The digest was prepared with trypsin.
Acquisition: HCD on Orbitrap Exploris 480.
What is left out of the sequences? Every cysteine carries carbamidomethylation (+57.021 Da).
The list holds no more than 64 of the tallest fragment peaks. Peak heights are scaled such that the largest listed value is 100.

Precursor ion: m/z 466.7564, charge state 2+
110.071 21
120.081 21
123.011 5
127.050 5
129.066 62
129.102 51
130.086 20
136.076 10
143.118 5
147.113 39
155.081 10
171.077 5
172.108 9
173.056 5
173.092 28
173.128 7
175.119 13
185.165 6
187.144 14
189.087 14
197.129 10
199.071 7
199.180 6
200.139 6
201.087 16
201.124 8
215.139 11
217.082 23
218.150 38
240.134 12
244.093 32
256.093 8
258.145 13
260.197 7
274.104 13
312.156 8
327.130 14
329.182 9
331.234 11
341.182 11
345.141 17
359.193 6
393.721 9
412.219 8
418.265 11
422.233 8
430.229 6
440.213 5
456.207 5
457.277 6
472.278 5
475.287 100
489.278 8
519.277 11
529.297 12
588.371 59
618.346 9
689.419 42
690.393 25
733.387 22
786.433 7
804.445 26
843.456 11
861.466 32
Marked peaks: 147.113: y(1) | 218.150: y(2) | 331.234: y(3) | 418.265: y(4) | 475.287: y(5) | 588.371: y(6) | 689.419: y(7) | 804.445: y(8) | 861.466: y(9) | 129.066: b(2) | 244.093: b(3) | 345.141: b(4) | 129.102: y(1)-H2O | 130.086: y(1)-NH3 | 200.139: y(2)-H2O | 201.124: y(2)-NH3 | 457.277: y(5)-H2O | 786.433: y(8)-H2O | 393.721: y(8)-H2O(2+) | 843.456: y(9)-H2O | 422.233: y(9)-H2O(2+) | 327.130: b(4)-H2O | 440.213: b(5)-H2O | 173.056: internal GD | 187.144: internal TL-CO | 189.087: internal DT-CO | 197.129: internal TL-H2O | 199.071: internal DT-H2O | 215.139: internal TL | 217.082: internal DT | 240.134: internal LGS-H2O | 256.093: internal GDT-H2O | 258.145: internal LGS | 274.104: internal GDT | 329.182: internal GSIA | 359.193: internal TLGS
First choice: AGDTLGSIAK [0.99]
Modified residues: none
Elemental formula: C39H69N11O15
Share of listed intensity explained: 71%
Backbone bonds with an ion: 9 of 9
Precursor neutral mass: 931.498 Da
Order not shown by the fragments: none